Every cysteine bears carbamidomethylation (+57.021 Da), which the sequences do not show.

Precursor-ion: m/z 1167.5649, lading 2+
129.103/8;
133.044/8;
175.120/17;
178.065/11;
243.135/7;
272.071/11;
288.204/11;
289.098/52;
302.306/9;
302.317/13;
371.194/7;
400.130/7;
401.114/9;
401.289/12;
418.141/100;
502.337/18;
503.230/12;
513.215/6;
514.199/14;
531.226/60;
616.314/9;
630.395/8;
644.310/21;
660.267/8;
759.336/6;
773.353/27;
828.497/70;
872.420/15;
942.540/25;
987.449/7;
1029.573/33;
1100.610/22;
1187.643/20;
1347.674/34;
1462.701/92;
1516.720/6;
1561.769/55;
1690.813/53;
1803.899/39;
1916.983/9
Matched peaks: 133.044 = a1+, 175.120 = y1+, 243.135 = EI internal, 272.071 = b2-NH3+, 288.204 = y2+, 289.098 = b2+, 371.194 = QEI internal, 400.130 = b3-H2O+, 401.114 = b3-NH3+, 401.289 = y3+, 418.141 = b3+, 502.337 = y4+, 503.230 = a4+, 513.215 = b4-H2O+, 514.199 = b4-NH3+, 531.226 = b4+, 616.314 = a5+, 630.395 = y5+, 644.310 = b5+, 773.353 = b6+, 828.497 = y7+, 872.420 = b7+, 942.540 = y8+, 987.449 = b8+, 1029.573 = y9+, 1100.610 = y10+, 1187.643 = y11+, 1347.674 = y12+, 1462.701 = y13+, 1561.769 = y14+, 1690.813 = y15+, 1803.899 = y16+, 1916.983 = y17+
Sequences that fit:
  CQEILEVDCSASNPTQTLLR: 99%
PTMs: only the fixed ones | Calculated monoisotopic mass: 2333.0991 Da | Error: +6.9 ppm | Share of listed intensity explained: 94% | Cleavages seen: 17 of 19 | Protein: Clusterin (CLU, P17697) | Protein's organism: Bos taurus

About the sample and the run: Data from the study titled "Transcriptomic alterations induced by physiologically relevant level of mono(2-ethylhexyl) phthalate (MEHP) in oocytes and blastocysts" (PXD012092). Organism: Bos taurus. Conditions of this sample: material: in vitro matured oocytes (pool of 200). Cleavage enzyme: trypsin. The mass spectrometer was Q Exactive.